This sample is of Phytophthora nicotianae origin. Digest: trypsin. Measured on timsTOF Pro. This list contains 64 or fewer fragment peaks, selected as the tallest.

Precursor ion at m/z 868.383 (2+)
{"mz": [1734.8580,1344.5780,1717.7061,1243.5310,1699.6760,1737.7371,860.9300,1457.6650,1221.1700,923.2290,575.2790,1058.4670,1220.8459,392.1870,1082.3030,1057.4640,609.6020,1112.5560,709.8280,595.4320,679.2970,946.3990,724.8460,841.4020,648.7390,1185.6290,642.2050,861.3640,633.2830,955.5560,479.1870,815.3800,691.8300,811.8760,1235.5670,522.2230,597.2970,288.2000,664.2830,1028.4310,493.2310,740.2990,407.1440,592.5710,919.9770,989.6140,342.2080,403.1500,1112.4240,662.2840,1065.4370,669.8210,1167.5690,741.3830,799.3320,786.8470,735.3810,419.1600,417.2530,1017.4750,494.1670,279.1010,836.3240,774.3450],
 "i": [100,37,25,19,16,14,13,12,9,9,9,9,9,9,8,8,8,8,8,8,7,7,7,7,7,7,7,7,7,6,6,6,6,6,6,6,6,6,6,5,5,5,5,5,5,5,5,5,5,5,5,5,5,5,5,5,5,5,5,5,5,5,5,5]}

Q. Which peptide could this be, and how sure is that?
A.
1. N(deam)YLTGEDTC(cam)TYEIR (prob. 90%)

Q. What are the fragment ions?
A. 279.1010 b2, 288.2000 y2, 392.1870 b3, 403.1500 internal-TGED, 417.2530 y3, 493.2310 b4, 664.2830 y11-NH3++, 679.2970 b6, 841.4020 y6, 1057.4640 y8, 1058.4670 y8 13C, 1243.5310 y10, 1344.5780 y11, 1457.6650 y12

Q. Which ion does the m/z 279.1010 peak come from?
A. The peak at m/z 279.1010 comes from b2, that is, the first 2 residues (NY), charge 1+.

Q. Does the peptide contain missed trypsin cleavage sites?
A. The peptide contains none.

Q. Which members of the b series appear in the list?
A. b2, b3, b4 and b6.

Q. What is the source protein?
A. Uncharacterized protein (L917_07372, W2LBF3), residues 175 to 188 (other genes whose proteins hold it: 4).